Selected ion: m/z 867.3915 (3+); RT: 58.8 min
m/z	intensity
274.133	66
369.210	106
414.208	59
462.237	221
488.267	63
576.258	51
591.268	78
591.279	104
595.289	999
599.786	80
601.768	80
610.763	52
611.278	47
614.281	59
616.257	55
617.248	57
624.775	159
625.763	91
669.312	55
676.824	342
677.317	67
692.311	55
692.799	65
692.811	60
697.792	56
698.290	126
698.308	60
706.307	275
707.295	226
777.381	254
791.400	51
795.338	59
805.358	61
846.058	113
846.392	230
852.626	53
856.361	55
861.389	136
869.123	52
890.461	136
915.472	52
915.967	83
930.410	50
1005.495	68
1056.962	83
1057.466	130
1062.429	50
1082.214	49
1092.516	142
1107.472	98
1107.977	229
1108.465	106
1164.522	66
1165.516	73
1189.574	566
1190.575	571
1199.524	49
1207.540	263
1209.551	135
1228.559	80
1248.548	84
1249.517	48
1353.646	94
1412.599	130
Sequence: none found
Observed mass: 2599.153 Da

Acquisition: Taxonomy: Candidatus Lokiarchaeum ossiferum. Cleavage enzyme: trypsin. The peptides were measured on timsTOF HT.